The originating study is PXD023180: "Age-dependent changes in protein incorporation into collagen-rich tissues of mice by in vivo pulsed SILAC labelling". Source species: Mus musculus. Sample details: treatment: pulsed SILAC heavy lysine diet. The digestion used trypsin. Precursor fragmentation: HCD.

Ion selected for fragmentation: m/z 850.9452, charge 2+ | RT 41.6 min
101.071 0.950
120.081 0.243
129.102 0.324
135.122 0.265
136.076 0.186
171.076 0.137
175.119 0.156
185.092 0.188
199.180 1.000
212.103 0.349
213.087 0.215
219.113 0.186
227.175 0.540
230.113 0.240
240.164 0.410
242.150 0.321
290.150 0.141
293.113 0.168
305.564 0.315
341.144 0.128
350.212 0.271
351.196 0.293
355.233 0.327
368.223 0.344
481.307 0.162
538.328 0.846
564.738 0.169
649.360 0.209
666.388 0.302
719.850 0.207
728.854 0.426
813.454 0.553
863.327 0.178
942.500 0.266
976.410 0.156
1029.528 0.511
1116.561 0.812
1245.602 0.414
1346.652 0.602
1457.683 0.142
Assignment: LLQTESSEFQGLQSK[Label:13C(6)]
Posterior probability: 99%
Formula: C67[13C]6H119N19O27
Calculated mass: 1699.8724 Da
Intensity explained: 79%
Backbone bonds with an ion: 12 of 14
Protein: Inhibitor of nuclear factor kappa-B kinase-interacting protein (Ikbip, Q9DBZ1)
Protein positions: 75-89
Protein's organism: Mus musculus
Neutral mass: 1699.876 Da
Order not fixed by the main ion series: S14-K15
Matched peaks: 240.16 y2, 368.22 y3, 481.31 y4, 538.33 y5, 666.39 y6, 813.45 y7, 942.50 y8, 1029.53 y9, 1116.56 y10, 1245.60 y11, 1346.65 y12, 227.18 b2, 355.23 b3, 135.12 y1-H2O, 350.21 y3-H2O, 351.20 y3-NH3, 649.36 y6-NH3, 1457.68 y13-NH3, 728.85 y13-H2O(2+), 199.18 a2, 212.10 internal-QT-H2O, 230.11 internal-QT, 242.15 internal-LQ, 101.07 Imm-Q, 120.08 Imm-F